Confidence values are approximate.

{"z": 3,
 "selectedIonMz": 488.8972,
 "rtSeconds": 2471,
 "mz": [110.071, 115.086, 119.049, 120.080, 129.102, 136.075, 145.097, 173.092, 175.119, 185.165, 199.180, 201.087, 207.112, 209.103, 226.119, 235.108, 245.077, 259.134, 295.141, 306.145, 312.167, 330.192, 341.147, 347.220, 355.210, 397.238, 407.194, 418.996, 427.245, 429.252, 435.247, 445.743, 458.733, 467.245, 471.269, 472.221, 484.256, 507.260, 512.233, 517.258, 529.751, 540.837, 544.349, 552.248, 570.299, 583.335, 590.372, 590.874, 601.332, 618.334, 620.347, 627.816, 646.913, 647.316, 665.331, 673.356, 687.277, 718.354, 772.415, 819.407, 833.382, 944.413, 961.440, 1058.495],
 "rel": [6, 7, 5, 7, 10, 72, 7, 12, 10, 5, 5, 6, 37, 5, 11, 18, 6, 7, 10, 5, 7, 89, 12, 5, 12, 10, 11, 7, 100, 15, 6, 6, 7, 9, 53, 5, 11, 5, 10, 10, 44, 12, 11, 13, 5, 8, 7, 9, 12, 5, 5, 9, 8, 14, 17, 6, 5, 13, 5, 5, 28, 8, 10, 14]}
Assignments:
  355.210 y3
  484.256 y4
  647.316 y5
  718.354 y6
  833.382 y7
  961.440 y8
  1058.495 y9
  529.751 y9++
  235.108 b2
  306.145 b3
  407.194 b4
  129.102 y1-H2O
  944.413 y8-NH3
  472.221 y8-H2O++
  207.112 a2
  341.147 internal PQD
  110.071 imm H
  136.075 imm Y
ID: YAATPQDAYEHAK
Match confidence: 99%
Modified residues: none
Chemical formula: C65H93N17O22
Precursor mass error: +1.1 ppm
Explained intensity: 36%
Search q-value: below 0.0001
Protein: Succinate--CoA ligase [ADP-forming] subunit beta (sucC, P9WGC5)
Location: 61-73
Stretches of unproven order: Y1-A2, H11-K13

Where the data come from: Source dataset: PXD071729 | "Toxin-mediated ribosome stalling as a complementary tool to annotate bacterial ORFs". Origin (species): Mycobacterium tuberculosis H37Rv. Protein digestion was performed with trypsin. Acquisition was done on Orbitrap Eclipse.